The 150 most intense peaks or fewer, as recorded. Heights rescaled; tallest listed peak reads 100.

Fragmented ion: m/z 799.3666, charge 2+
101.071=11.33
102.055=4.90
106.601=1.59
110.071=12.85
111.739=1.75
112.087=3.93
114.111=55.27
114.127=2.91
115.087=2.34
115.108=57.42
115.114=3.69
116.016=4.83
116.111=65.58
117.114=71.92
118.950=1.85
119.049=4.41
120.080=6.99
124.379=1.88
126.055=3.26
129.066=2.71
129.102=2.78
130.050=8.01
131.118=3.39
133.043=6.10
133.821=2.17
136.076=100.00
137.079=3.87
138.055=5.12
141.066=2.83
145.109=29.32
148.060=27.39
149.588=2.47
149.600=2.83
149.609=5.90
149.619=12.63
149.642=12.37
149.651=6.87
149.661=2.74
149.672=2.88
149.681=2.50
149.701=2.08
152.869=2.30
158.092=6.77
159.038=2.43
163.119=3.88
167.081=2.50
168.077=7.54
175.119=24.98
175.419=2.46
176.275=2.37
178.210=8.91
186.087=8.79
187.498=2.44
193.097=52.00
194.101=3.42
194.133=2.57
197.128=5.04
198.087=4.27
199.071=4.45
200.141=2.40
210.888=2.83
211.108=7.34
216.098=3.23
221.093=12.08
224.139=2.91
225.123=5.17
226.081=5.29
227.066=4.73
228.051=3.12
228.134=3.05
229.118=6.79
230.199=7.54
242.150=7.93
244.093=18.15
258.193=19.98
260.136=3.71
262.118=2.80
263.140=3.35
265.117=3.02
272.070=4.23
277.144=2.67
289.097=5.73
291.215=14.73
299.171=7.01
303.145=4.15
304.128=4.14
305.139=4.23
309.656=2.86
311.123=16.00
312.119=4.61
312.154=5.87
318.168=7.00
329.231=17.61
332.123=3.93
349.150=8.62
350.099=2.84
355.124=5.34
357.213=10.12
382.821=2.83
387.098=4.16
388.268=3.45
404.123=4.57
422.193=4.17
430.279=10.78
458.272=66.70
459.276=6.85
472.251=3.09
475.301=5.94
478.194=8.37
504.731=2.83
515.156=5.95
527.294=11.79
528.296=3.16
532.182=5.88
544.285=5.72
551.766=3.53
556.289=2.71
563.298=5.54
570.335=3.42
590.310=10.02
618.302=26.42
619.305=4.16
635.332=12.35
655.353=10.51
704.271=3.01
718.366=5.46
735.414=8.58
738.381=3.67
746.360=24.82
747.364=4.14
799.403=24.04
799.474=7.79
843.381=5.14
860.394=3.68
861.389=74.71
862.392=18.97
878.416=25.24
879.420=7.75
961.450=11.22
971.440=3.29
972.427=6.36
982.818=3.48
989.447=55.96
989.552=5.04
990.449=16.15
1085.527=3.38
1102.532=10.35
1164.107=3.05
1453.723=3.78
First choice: [iTRAQ4plex]-LAEC[Carbamidomethyl]QDQLQGYE
Probability: 99%
Cleavages seen: 10 of 11
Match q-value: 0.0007
Protein match: Outer dense fiber protein 2 (Odf2, A3KGV1)
Residues: 610-621
Taxon: Mus musculus
Peptide ends: one end was not made by the enzyme
Residues whose order the peaks leave open: Q9-G10
Peaks accounted for: 148.060 y1 +E, 311.123 y2 +Y, 258.193 b1 +[iTRAQ4plex]-L, 329.231 b2 +A, 458.272 b3 +E, 618.302 b4 +C[Carbamidomethyl], 746.360 b5 +Q, 861.389 b6 +D, 989.447 b7 +Q, 1102.532 b8 +L, 130.050 y1-H2O, 478.194 y4-H2O, 843.381 b6-H2O, 971.440 b7-H2O, 972.427 b7-NH3, 230.199 a1, 430.279 a3, 590.310 a4, 718.366 a5, 961.450 a7, 158.092 int. QG-CO, 186.087 int. QG, 193.097 int. GY-CO, 216.098 int. QD-CO, 221.093 int. GY, 242.150 int. QL, 244.093 int. QD, 289.097 int. C[Carbamidomethyl]Q, 299.171 int. LQG, 349.150 int. QGY, 404.123 int. C[Carbamidomethyl]QD, 532.182 int. C[Carbamidomethyl]QDQ, 101.071 immonium Q, 102.055 immonium E, 133.043 immonium C(cam), 136.076 immonium Y, 145.109 intact tag, 114.111 tag reporter, 115.108 tag reporter, 115.114 tag reporter, 116.111 tag reporter, 117.114 tag reporter, 137.079 immonium Y 13C, 194.101 int. GY-CO 13C, 459.276 b3 13C, 619.305 b4 13C, 747.364 b5 13C, 862.392 b6 13C, 990.449 b7 13C

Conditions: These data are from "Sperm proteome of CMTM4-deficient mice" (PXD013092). The analysed material came from Mus musculus. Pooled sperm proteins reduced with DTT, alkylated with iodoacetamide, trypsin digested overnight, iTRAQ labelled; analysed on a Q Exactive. Experimental condition: material: sperm; itraq mix: Cmtm4 knockout and wild type. Enzyme used for proteolysis: trypsin. Instrument of acquisition: Q Exactive.